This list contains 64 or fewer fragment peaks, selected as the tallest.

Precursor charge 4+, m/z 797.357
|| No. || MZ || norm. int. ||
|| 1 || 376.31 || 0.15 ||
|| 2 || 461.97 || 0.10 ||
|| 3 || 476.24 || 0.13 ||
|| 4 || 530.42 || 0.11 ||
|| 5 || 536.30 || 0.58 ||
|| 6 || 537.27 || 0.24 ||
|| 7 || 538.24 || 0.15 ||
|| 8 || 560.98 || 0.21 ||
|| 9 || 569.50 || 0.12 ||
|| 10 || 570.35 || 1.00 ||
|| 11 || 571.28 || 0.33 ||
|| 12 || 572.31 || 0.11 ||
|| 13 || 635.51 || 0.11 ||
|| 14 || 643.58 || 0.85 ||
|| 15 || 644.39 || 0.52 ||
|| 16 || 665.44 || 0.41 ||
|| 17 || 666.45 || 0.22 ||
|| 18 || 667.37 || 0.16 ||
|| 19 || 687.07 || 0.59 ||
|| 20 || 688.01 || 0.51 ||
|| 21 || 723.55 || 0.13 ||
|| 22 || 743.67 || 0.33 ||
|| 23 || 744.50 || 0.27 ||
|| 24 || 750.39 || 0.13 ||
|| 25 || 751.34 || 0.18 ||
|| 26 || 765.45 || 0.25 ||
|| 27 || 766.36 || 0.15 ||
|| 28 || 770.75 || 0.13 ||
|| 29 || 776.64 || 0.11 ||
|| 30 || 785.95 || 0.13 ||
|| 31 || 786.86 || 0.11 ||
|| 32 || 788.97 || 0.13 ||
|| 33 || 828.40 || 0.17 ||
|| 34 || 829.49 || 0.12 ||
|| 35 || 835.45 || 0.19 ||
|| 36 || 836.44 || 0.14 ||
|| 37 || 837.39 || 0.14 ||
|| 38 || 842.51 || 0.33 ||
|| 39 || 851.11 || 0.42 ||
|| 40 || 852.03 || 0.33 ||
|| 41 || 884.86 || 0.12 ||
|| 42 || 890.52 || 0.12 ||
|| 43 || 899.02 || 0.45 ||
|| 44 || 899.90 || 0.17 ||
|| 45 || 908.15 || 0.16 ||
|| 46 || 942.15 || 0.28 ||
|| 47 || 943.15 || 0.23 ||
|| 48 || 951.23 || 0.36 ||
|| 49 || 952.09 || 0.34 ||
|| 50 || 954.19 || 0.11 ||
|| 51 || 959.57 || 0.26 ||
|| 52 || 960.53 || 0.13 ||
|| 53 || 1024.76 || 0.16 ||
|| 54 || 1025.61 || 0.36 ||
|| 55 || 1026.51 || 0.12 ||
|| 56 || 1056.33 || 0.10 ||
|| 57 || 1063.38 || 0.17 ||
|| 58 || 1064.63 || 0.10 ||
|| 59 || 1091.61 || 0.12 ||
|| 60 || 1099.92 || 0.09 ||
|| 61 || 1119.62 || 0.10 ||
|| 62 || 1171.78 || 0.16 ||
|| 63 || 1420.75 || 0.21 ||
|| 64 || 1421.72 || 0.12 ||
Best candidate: (+229.16)-GGPEPPASSEMDDN(+0.98)SLSPEAC(+57.02)YEC(+57.02)K(+229.16)
How sure: 75%
Competing matches: (+229.16)-GGPEPPASSEMDDNSLSPEAC(+57.02)YEC(+57.02)K(+229.16) selected as M+1, probability 15%
Protein match: Fibrillin-1 (Fbn1, Q61554); Location: 2697-2721; Species: Mus musculus; Neutral mass: 3185.399 Da
Ions assigned, taking the likeliest candidate:
y1: 376.31
y6++: 530.42
y2: 536.30
y2 13C: 537.27
b4: 570.35
b4 13C: 571.28
y8++: 643.58
y3: 665.44
y3 13C: 666.45
y9++: 687.07
y10++: 743.67
b13++: 750.39
y4: 828.40
b7: 835.45
b15-H2O++: 842.51
b15++: 851.11
b16-H2O++: 899.02
b16++: 908.15
y14++: 959.57
b19++: 1064.63
b20++: 1099.92

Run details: Material from Mus musculus was analysed. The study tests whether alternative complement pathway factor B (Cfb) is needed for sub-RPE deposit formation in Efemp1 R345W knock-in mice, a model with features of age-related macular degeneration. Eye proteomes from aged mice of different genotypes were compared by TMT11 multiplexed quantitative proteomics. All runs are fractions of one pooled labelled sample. The protease used was trypsin. MS2 spectra: CID, acquired on Orbitrap Fusion Lumos. MS2 resolution: low (0.5 m/z tolerance).